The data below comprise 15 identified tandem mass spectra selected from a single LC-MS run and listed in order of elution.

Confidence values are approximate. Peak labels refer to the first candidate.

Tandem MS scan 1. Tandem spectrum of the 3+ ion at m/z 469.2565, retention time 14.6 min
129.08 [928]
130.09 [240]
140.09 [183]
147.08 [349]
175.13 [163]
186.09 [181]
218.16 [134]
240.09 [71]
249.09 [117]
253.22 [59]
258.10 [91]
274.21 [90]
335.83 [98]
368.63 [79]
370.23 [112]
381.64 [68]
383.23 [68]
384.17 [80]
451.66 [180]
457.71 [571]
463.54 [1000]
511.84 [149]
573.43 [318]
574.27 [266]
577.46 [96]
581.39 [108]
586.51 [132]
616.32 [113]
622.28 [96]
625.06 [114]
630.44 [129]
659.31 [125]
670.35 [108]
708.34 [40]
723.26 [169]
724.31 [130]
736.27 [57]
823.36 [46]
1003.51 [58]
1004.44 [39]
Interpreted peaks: y_1 +K (147.08), y_5 (573.43), y_6 +P (670.35), y_6^2 (335.83), y_10^2 (577.46), b_2 +DH (253.22), b_6 (736.27), b_6^2 (368.63), b_9 +PGI (1003.51), b_11^2 +KQ (630.44), y_1-18 (129.08), y_2-17 or y_7^3 (258.10), parent-18^3 (463.54), b_9 M+1 (1004.44)
Sequence: DHRPETPGIKQK, probability 0.90
Elemental formula: C60H100N20O19 | Matched intensity: 48% | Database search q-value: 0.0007

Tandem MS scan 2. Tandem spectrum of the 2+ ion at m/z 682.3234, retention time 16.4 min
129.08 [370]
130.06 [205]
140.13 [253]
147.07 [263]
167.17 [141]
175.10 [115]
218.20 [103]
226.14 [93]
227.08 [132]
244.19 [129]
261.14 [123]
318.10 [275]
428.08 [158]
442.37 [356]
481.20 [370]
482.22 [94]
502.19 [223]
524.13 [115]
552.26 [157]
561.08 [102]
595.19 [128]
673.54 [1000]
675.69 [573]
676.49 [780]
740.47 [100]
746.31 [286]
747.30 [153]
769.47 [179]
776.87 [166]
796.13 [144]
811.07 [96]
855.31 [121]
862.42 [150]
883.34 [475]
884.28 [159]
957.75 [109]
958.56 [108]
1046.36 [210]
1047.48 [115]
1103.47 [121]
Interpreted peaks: y_1 +K (147.07), y_2 +N (261.14), y_3 +G (318.10), y_4 +Y (481.20), y_7 +PFH (862.42), b_2 +SR (244.19), b_4 +EE (502.19), b_6 +PF (746.31), b_7 +H (883.34), b_7^2 (442.37), b_8 +Y (1046.36), b_9 +G (1103.47), y_1-18 (129.08), b_2-18 (226.14), b_2-17 (227.08), parent-18^2 (673.54), y_4 M+1 (482.22), b_6 M+1 (747.30), b_7 M+1 (884.28), b_8 M+1 (1047.48)
Sequence: SREEPFHYGNK, probability 0.99
Elemental formula: C60H86N18O19 | Matched intensity: 57% | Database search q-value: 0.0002

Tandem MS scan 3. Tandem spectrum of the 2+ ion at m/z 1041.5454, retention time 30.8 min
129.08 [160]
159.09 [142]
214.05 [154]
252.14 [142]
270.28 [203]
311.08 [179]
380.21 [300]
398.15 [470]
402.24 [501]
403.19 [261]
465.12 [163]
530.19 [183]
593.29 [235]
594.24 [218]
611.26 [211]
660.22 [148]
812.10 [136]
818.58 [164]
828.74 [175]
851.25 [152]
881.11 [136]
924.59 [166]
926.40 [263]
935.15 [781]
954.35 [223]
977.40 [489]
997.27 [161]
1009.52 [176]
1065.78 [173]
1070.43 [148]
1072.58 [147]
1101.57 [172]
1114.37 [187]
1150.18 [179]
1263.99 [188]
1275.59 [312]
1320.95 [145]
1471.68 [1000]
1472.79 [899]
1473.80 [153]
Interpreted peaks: y_4 (402.24), y_5 +Q (530.19), y_11 (1101.57), y_13 +SS (1275.59), y_15 +PV (1471.68), y_19^2 (935.15), b_2 +VN (214.05), b_3 +P (311.08), b_6 +ATQ (611.26), y_1-18 (129.08), y_9-17 (926.40), b_5-18 (465.12), b_6-18 (593.29), y_15 M+1 (1472.79)
Sequence: VNPATQPVSSSAQATLQPGTK, probability 0.90
Elemental formula: C88H148N26O32 | Matched intensity: 50% | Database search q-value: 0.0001

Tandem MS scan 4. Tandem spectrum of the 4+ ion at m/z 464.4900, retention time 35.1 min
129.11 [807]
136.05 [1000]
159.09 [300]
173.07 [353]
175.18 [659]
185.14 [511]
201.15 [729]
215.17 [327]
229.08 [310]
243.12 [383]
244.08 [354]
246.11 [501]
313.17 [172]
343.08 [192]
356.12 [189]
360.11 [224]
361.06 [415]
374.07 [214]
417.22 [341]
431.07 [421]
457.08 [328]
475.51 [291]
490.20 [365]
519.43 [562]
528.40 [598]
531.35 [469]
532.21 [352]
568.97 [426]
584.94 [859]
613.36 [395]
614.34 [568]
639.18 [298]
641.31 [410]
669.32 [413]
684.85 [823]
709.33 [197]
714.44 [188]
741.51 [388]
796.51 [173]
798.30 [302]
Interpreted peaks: y_1 +R (175.18), y_3 +LE (417.22), y_5 +HD (669.32), y_6 +E (798.30), y_8^2 +EK (528.40), y_9^2 +L (584.94), y_10^2 +L (641.31), y_11^2 +S (684.85), y_11^3 (457.08), y_12^2 +L (741.51), b_2 +MN (246.11), b_3 +Q (374.07), y_13-18^2 (796.51), b_3-18 (356.12)
Sequence: MNQLSLLEKEHDLER, probability 0.99
Elemental formula: C78H131N23O27S | Matched intensity: 37% | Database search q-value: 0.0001

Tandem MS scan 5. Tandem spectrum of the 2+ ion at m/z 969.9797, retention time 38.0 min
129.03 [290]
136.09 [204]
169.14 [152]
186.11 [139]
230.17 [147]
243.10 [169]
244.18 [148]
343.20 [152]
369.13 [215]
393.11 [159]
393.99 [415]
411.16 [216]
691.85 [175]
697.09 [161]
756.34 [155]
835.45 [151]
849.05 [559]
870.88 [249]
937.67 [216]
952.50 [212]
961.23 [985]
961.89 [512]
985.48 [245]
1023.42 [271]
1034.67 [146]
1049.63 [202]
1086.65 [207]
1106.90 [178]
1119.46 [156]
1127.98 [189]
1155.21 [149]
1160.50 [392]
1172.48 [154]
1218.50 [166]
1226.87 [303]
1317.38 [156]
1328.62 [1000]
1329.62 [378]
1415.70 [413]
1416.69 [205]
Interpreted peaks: y_10 (1023.42), y_11 +H (1160.50), y_13 +PA (1328.62), y_14 +S (1415.70), y_17^2 +PAL (849.05), b_2 +QN (243.10), b_4 +PA (411.16), b_4-18 (393.11), parent-18^2 (961.23), parent-17^2 (961.89), y_13 M+1 (1329.62), y_14 M+1 (1416.69)
Sequence: QNPALSPAHGGAGPTFNFR, probability 0.90
Elemental formula: C86H127N27O25 | Matched intensity: 49% | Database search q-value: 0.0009

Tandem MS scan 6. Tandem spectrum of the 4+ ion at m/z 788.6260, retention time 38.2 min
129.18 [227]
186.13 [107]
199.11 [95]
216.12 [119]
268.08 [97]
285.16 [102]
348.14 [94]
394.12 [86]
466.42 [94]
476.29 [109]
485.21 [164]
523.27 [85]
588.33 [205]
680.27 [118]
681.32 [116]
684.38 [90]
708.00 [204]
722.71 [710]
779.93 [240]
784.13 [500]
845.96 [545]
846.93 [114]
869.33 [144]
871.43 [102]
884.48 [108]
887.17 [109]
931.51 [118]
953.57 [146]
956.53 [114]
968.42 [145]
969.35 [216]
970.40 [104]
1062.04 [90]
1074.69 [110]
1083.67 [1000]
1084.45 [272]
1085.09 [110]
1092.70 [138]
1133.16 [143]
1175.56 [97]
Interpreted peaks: y_13 (1175.56), y_13^2 (588.33), y_15^2 +PS (680.27), y_18^2 +PSF (845.96), y_20^2 +SK (953.57), y_22^3 +PY (722.71), y_23^2 +V (1133.16), y_29^3 (956.53), b_2 +QG (186.13), b_3 +V (285.16), b_15^2 (779.93), y_1-18 (129.18), y_2-18 (216.12), y_22-18^2 (1074.69), b_3-17 (268.08), b_9-18 (869.33), b_10-18 (968.42), b_10-17 (969.35), y_22^2 or b_11 (1083.67), parent-18^4 (784.13), b_10-17 M+1 (970.40)
Sequence: QGVGSEESLVPYSKPSFPSPGGHSSSGTSSSK, probability 0.90
Elemental formula: C134H207N37O51 | Matched intensity: 69% | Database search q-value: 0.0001

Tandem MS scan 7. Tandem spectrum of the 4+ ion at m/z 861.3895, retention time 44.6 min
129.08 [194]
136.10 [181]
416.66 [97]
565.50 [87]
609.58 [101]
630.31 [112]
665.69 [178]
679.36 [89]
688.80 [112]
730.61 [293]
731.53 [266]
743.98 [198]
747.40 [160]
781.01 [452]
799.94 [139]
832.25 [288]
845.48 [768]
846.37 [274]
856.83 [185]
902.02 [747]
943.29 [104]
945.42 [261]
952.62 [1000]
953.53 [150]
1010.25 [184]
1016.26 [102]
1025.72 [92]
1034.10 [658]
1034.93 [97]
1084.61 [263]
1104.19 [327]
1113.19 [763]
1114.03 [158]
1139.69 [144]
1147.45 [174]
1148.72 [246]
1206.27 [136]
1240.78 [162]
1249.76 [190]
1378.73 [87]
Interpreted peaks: y_8 (1016.26), y_12^2 (730.61), y_13^2 +T (781.01), y_14^2 +E (845.48), y_15^2 +I (902.02), y_16^2 +T (952.62), y_17^2 +Y (1034.10), y_18^2 +T (1084.61), y_19^2 +G (1113.19), y_20^2 +A (1148.72), y_21^2 +D (1206.27), y_22^2 +S (1249.76), b_2^2 +KQ (129.08), b_5 +EED (630.31), b_7 +DS (832.25), b_7^2 (416.66), b_8 +L (945.42), b_10 +SD (1147.45), b_13^2 +AGT (688.80), y_19-18^2 (1104.19), y_20-18^2 (1139.69), y_22-18^2 (1240.78), parent-18^4 (856.83), imm Y (136.10)
Sequence: KQEEDDSLSDAGTYTIETEAQDQEVEEARR, probability 0.99
Elemental formula: C139H220N40O62 | Matched intensity: 77% | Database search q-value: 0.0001

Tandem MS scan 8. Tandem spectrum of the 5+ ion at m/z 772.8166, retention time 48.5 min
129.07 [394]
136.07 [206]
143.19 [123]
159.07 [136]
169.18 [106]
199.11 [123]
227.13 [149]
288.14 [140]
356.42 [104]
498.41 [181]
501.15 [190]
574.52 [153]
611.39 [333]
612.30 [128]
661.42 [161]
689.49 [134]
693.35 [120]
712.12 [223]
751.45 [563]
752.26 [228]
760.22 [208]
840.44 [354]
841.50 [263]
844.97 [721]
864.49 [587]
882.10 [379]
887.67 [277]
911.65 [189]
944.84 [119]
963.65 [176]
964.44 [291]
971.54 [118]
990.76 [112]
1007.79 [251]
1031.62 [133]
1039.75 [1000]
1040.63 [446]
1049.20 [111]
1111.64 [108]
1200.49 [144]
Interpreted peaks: y_2 +LR (288.14), y_10^2 (574.52), y_14^2 (751.45), y_16^2 +PE (864.49), y_20^2 (1039.75), y_25^3 (844.97), y_26^3 +Q (887.67), y_28^3 +TA (944.84), y_30^3 +MG (1007.79), b_4 (498.41), b_5 +I (611.39), b_7 +TQ (840.44), b_8 +M (971.54), b_11 +GTA (1200.49), b_10-18 (1111.64), a_1 (129.07), b_13^2 or y_20^3 (693.35), b_5 M+1 (612.30)
Sequence: RDILITQMGTAQGVGLKPGPVPEPGAEPHRATPAELR, probability 0.90
Elemental formula: C168H279N51O51S | Matched intensity: 58% | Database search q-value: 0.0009

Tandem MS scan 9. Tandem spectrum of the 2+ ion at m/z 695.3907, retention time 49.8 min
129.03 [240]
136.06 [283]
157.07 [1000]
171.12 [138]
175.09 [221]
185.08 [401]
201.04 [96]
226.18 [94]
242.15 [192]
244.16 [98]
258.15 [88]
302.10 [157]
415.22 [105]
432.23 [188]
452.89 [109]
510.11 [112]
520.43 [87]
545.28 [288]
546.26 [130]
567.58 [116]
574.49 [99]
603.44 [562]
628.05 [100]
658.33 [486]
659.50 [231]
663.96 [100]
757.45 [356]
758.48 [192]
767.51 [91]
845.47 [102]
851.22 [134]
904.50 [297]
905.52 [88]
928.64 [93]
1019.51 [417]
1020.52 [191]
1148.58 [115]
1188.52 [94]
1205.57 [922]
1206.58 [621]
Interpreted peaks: y_1 +R (175.09), y_3 +KE (432.23), y_4 +L (545.28), y_5 +L (658.33), y_6 +V (757.45), y_7 +F (904.50), y_7^2 (452.89), y_8 +D (1019.51), y_9 +E (1148.58), y_10 +G (1205.57), y_10^2 (603.44), b_2 +AI (185.08), b_3 +G (242.15), b_8 (845.47), y_3-17 (415.22), y_10-17 (1188.52), a_2 or y_1-18 (157.07), y_4 M+1 (546.26), y_5 M+1 (659.50), y_6 M+1 (758.48), y_7 M+1 (905.52), y_8 M+1 (1020.52), y_10 M+1 (1206.58)
Sequence: AIGEDFVLLKER, probability 0.99
Elemental formula: C63H104N16O19 | Matched intensity: 77% | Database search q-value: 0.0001

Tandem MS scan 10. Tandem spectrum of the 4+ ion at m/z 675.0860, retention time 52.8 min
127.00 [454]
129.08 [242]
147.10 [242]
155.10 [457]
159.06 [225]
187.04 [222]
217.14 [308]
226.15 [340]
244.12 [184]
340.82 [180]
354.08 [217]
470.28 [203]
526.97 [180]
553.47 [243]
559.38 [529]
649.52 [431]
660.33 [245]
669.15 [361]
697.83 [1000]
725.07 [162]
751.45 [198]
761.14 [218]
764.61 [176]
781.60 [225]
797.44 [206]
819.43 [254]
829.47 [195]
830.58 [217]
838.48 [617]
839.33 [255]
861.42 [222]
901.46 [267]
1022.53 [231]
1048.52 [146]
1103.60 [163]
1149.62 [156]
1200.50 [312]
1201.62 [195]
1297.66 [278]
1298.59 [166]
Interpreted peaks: y_1 +K (147.10), y_9 (1103.60), y_10 +P (1200.50), y_11 +P (1297.66), y_11^2 (649.52), y_12^2 +P (697.83), y_14^3 +PS (526.97), y_15^2 +P (838.48), y_15^3 (559.38), b_2 +GP (155.10), b_3 +A (226.15), b_5 +GA (354.08), b_11 (1022.53), y_1-18 (129.08), y_15-18^2 (829.47), a_2 (127.00), y_10 M+1 (1201.62), y_11 M+1 (1298.59)
Sequence: GPAGAAAFLHEPPSPPPSFDHYLGHK, probability 0.90
Elemental formula: C126H177N33O34 | Matched intensity: 56% | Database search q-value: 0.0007

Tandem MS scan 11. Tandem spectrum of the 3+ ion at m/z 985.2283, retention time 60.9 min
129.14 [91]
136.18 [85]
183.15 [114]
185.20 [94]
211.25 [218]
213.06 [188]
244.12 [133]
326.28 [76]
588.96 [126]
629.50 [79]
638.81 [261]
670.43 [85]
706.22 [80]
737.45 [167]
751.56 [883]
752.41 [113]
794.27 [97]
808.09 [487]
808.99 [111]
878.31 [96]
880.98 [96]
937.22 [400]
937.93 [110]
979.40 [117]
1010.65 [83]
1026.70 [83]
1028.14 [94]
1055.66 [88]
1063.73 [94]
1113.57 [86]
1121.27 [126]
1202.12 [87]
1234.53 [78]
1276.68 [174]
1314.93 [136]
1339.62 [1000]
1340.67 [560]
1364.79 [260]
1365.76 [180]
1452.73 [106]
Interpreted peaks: y_2 +PK (244.12), y_7 (629.50), y_12 (1113.57), y_14 +PE (1339.62), y_14^2 (670.43), y_15 +I (1452.73), y_26^2 (1314.93), b_2 +VI (213.06), b_3 +L (326.28), b_10 (1055.66), b_13 +PLV (1364.79), b_14^2 +H (751.56), b_15^2 +I (808.09), b_20^2 (1063.73), y_1-18 (129.14), a_2 (185.20), parent-18^3 (979.40), y_14 M+1 (1340.67), b_13 M+1 (1365.76)
Sequence: VILPPRPGPQPLVHIPEEGVQAGAGLSPK, probability 0.90
Elemental formula: C135H221N37O37 | Matched intensity: 63% | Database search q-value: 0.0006

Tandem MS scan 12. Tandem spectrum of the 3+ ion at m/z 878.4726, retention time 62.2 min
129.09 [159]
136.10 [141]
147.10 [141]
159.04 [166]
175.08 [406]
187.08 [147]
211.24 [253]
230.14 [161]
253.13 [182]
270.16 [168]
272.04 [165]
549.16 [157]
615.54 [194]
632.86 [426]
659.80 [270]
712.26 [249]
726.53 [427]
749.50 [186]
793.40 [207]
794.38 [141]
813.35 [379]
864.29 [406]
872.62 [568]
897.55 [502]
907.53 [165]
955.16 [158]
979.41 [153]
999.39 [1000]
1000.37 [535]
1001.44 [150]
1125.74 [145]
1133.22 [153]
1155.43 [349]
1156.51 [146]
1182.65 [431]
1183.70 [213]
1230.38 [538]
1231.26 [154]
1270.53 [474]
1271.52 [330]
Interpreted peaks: y_1 +R (175.08), y_12^2 (726.53), y_15^2 +QVD (897.55), y_16^2 +D (955.16), b_2 +LR (270.16), b_2^2 (136.10), b_13^2 (749.50), b_21^2 (1230.38), y_2-18 (272.04), b_2-17 (253.13), b_10 or y_20^2 (1182.65), parent-18^3 (872.62)
Sequence: LRLTLQDQVDTLTFQSQSLRDR, probability 0.90
Elemental formula: C112H189N35O38 | Matched intensity: 34% | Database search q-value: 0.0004

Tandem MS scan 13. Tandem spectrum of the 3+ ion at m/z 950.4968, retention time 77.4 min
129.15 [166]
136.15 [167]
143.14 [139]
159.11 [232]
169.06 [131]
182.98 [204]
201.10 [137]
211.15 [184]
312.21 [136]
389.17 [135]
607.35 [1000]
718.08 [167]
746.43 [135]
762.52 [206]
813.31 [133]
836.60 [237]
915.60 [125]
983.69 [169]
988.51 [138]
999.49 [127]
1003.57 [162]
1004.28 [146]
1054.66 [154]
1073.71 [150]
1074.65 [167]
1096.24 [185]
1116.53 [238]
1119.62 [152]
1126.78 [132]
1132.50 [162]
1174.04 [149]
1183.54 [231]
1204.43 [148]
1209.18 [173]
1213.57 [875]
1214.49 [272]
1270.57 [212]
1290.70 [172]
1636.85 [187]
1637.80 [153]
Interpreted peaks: y_3 +LTR (389.17), y_9 (1116.53), y_10 +P (1213.57), y_10^2 (607.35), b_8 (983.69), b_9 +A (1054.66), b_10 +E (1183.54), b_11 +S (1270.57), b_14^2 +PVG (762.52), b_15 +L (1636.85), y_19-18^2 (1074.65), a_2 (143.14), imm W (159.11), y_10 M+1 (1214.49), b_15 M+1 (1637.80)
Sequence: GLEVERWLAESPVGLPPEEEDKLTR, probability 0.90
Elemental formula: C126H201N33O42 | Matched intensity: 53% | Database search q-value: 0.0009

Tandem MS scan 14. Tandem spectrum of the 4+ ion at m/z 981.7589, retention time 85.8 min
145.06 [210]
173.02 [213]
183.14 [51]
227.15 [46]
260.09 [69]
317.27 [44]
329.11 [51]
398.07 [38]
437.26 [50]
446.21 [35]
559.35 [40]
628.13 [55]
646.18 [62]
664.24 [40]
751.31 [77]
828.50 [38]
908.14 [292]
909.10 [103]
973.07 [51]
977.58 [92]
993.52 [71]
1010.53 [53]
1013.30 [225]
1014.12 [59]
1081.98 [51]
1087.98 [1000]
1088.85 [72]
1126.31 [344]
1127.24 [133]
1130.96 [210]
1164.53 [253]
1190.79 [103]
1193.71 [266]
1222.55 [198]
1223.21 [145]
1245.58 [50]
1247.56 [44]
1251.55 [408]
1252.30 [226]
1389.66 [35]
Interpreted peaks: y_3 +GLK (317.27), y_4 +E (446.21), y_5 +I (559.35), y_12 (1389.66), y_16^2 (908.14), y_18^2 +PI (1013.30), y_20^2 +PE (1126.31), y_20^3 (751.31), y_21^2 +E (1190.79), y_22^2 +L (1247.56), y_29^3 (1087.98), y_30^3 +E (1130.96), y_31^3 +T (1164.53), y_32^3 +S (1193.71), y_34^3 +SS (1251.55), b_2 +TA (173.02), b_7 (664.24), b_4-18 (329.11), b_7-18 (646.18), a_2 (145.06), y_33^3 or b_34^3 (1222.55), parent-18^4 (977.58)
Sequence: TASSSTEPSVSRQLLEPEPIPLSKEADSWEIIEGLK, probability 0.90
Elemental formula: C172H279N43O61 | Matched intensity: 76% | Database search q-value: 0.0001

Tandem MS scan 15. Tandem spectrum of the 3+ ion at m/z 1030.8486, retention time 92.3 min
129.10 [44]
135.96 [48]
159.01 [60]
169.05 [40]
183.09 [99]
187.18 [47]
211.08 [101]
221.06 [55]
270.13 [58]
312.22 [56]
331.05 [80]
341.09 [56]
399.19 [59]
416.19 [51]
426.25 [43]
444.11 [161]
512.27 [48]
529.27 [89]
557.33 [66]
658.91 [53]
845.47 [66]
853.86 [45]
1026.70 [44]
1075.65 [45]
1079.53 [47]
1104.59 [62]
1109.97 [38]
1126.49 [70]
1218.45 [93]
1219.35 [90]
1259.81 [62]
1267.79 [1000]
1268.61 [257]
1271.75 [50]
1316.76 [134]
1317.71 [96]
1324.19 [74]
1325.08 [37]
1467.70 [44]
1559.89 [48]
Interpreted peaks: y_3^2 +VVR (187.18), y_4 +R (529.27), y_11 (1104.59), y_13 +PD (1316.76), y_13^2 (658.91), y_15 +QD (1559.89), y_16^2 +F (853.86), y_20^2 (1075.65), y_21^2 +T (1126.49), y_23^2 +PW (1267.79), y_24^2 +I (1324.19), b_4 (331.05), b_5 +L (444.11), b_6 +I (557.33), y_4-17 (512.27), b_5-18 (426.25), a_5 (416.19), y_13 M+1 (1317.71)
Sequence: ASGDLIPWTVSEQFQDPDFGGLSGGRVVR, probability 0.90
Elemental formula: C137H208N38O44 | Matched intensity: 60% | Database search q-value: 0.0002

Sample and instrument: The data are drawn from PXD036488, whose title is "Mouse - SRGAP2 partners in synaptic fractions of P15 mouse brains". The sample was prepared from Mus musculus. Sample conditions: strain: Swiss; material: brain synaptic membrane fraction; time: postnatal day 15; extract: co-immunoprecipitation, on-bead tryptic digest. Proteins were proteolysed with trypsin. Data were collected with HCD fragmentation on Orbitrap Fusion. Fragment tolerance: 0.5 m/z.